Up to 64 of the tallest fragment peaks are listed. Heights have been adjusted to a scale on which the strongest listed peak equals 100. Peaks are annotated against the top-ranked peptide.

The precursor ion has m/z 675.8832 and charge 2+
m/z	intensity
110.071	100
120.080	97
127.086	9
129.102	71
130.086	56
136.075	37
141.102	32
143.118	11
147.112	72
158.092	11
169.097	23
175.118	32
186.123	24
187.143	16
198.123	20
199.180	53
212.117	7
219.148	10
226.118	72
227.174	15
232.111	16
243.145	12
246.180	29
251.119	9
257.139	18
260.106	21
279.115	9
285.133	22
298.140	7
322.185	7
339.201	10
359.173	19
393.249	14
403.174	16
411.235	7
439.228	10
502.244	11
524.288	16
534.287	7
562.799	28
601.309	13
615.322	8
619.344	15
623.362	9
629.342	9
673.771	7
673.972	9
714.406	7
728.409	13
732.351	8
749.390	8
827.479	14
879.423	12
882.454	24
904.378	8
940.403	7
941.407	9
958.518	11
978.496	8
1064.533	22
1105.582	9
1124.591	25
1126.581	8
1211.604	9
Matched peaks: 147.112 (y1 +K); 246.180 (y2 +V); 393.249 (y3 +F); 524.288 (y4 +M); 623.362 (y5 +V); 882.454 (y7 +C(cam)V); 534.287 (y8^2 +K(cam)); 1124.591 (y9 +G); 562.799 (y9^2); 619.344 (y10^2 +L); 227.174 (b2 +IL); 629.342 (b5 +GK(cam)C(cam)); 728.409 (b6 +V); 827.479 (b7 +V); 958.518 (b8 +M); 1105.582 (b9 +F); 129.102 (y1-18); 130.086 (y1-17); 199.180 (a2); 359.173 (int. C(cam)VV); 403.174 (int. GK(cam)C(cam)); 502.244 (int. GK(cam)C(cam)V); 120.080 (imm. F)
Best candidate: ILGK(cam)C(cam)VVMFVK
Match confidence: fairly confident
Other contenders: n/a
Modified residues: carbamidomethylation on K4 and carbamidomethylation on C5 | Calculated mass: 1349.7563 Da | Mass error: -3.3 ppm | Matched intensity: 48% | Bonds covered: 10 of 10 | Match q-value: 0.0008 | Organism: Homo sapiens | Measured neutral mass: 1349.752 Da | Order not fixed by the main ion series: none

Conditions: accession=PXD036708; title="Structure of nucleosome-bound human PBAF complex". Source organism: Homo sapiens. Recorded for this sample: strain: Expi293F; material: purified recombinant PBAF complex bound to acetylated nucleosome; treatment: DSS cross-linking with ADP-BeF3. Proteolysis: trypsin. Recorded with HCD fragmentation (instrument: Q Exactive).